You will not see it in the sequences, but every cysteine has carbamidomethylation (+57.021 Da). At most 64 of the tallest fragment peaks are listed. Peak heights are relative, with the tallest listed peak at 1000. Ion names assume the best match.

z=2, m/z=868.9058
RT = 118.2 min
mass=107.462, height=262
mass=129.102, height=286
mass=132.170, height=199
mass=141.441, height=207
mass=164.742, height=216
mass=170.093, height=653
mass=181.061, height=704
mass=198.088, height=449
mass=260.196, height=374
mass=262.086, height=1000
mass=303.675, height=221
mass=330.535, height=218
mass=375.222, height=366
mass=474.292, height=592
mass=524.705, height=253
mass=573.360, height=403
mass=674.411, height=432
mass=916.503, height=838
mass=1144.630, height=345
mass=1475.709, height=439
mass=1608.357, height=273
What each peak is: 260.196: y_2 +LK, 375.222: y_3 +D, 474.292: y_4 +V, 573.360: y_5 +V, 674.411: y_6 +T, 916.503: y_8 +NQ, 1144.630: y_10 +DI, 1475.709: y_13 +SDE, 262.086: b_2 +NM(+15.99), 129.102: y_1-H2O, 198.088: b_2-CH4SO
ID: NM(+15.99)SDEDINQTVVDLK
Confidence: 0.99
Modified residues: oxidation on M2 | Calculated monoisotopic mass: 1735.7934 Da | Error: +2.1 ppm | Explained intensity: 63% | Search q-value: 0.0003 | Species: Physcomitrium patens | Neutral mass: 1735.797 Da

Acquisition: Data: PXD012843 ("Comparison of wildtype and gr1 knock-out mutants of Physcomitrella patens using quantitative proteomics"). The analysed material came from Physcomitrium patens. Conditions of this sample: material: protonema; treatment: high light; time: 1 h; mixed genotypes: wild type background (plastid roGFP2 sensor line) and gr1 knockout. enzyme=trypsin. The mass spectrometer used was Q Exactive, with HCD as the fragmentation method.